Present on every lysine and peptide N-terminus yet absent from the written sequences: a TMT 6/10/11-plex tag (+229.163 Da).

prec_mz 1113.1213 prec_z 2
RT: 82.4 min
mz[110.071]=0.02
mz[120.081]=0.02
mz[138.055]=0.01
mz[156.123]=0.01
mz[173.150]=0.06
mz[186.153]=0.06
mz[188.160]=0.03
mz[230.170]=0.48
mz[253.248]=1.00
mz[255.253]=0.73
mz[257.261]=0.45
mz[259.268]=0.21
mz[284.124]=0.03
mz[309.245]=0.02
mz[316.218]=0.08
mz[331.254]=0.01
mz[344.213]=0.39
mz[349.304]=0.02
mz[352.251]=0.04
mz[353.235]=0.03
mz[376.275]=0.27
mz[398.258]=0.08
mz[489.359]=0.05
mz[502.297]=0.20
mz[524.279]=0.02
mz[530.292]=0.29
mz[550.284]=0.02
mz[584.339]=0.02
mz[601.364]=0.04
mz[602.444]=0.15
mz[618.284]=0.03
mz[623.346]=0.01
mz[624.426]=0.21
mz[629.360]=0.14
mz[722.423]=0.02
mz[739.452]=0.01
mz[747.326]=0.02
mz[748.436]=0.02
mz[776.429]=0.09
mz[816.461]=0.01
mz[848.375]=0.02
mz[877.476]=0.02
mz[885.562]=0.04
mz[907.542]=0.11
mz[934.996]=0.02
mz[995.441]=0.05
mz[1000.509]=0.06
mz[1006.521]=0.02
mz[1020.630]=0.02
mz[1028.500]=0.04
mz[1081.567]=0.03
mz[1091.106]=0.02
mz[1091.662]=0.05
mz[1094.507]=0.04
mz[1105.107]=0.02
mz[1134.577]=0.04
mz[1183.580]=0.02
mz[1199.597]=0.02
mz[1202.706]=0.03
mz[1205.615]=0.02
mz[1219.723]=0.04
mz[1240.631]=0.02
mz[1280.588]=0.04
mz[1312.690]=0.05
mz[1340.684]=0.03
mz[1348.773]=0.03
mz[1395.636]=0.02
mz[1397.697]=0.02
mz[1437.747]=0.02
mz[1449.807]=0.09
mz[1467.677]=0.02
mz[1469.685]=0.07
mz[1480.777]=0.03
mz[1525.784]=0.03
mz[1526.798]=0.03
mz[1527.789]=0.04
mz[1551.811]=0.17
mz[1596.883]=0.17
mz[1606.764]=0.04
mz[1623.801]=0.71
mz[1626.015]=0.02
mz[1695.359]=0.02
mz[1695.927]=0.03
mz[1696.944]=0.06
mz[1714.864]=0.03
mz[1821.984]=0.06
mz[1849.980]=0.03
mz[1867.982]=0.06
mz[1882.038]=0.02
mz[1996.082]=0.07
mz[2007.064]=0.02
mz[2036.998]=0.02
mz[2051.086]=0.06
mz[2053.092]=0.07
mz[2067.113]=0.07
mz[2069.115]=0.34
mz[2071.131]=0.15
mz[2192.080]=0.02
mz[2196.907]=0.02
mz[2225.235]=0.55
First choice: NWVFTEQALPADLIK and a sodium ion in place of a proton (+21.982 Da), position not fixed by the fragments
Assignment confidence: good
Other contenders: none close
Measured neutral mass: 2224.228 Da
Interpreted peaks: immonium F at 120.081, cleaved tag at 230.170, a1 at 316.218, b1 at 344.213, y1 at 376.275, y2 at 489.359, a2 at 502.297, b2 at 530.292, a3 at 601.364, y3 at 602.444, b3 at 629.360, y4-NH3 at 722.423, y4 at 739.452, a4 at 748.436, b4 at 776.429, b5 at 877.476, y6 at 907.542, b6 at 1006.521, y7 at 1020.630, y8 at 1091.662, b7 at 1134.577, y9-NH3 at 1202.706, b8 at 1205.615, y9 at 1219.723, y10 at 1348.773, y11 at 1449.807, y12 at 1596.883, b12-NH3 at 1606.764, b12 at 1623.801, b14 at 1849.980, y14 at 1882.038, prec at 2225.235

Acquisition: Sample organism: Lathyrus oleraceus subsp. oleraceus. Experimental condition: material: seed protein isolate. The digestion used trypsin. Instrument used: Q Exactive.